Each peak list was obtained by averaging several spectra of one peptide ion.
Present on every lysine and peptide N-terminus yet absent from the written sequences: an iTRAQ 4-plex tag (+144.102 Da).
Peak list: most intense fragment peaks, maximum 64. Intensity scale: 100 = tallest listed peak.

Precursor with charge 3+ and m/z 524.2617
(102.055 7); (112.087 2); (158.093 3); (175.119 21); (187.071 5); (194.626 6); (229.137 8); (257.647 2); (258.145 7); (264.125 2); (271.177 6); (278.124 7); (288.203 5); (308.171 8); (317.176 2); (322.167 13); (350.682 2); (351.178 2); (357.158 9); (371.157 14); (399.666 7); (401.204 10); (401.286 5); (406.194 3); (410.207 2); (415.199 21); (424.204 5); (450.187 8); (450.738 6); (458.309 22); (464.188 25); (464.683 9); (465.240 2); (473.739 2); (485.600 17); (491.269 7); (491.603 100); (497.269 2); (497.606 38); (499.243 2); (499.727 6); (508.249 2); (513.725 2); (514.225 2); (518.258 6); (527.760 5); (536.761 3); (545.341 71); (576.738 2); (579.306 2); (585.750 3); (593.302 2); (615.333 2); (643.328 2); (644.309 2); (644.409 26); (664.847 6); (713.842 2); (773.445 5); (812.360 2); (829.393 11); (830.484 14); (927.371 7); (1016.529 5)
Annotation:
| m/z | ion |
|---|---|
| 175.119 | y1 |
| 288.203 | y2 |
| 401.286 | y3 |
| 458.309 | y4 |
| 545.341 | y5 |
| 644.409 | y6 |
| 773.445 | y7 |
| 1016.529 | y10 |
| 194.626 | b2++ |
| 278.124 | b3++ |
| 371.157 | b5++ |
| 399.666 | b6++ |
| 927.371 | b7 |
| 464.188 | b7++ |
| 513.725 | b8++ |
| 585.750 | b10++ |
| 158.093 | y1-NH3 |
| 271.177 | y2-NH3 |
| 229.137 | b3-H3PO4++ |
| 257.647 | b4-H3PO4++ |
| 643.328 | b5-H3PO4 |
| 322.167 | b5-H3PO4++ |
| 350.682 | b6-H3PO4++ |
| 829.393 | b7-H3PO4 |
| 415.199 | b7-H3PO4++ |
| 508.249 | b9-H3PO4++ |
| 536.761 | b10-H3PO4++ |
| 576.738 | b10-H2O++ |
| 593.302 | b11-H3PO4++ |
| 491.603 | prec-H3PO4+++ |
| 518.258 | prec-H2O+++ |
| 187.071 | internal GE |
| 258.145 | internal SGL |
| 102.055 | imm E |
| 112.087 | imm R-NH3 |
| 464.683 | b7++ isotope |
| 514.225 | b8++ isotope |
Putative peptide: SRS[Phospho]GEGEVSGLLR
Probability: 80%
Not ruled out: S[Phospho]RSGEGEVSGLLR (prob. 20%)
Taxon: Mus musculus

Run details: The sample material stems from Mus musculus. The fragmentation method was HCD.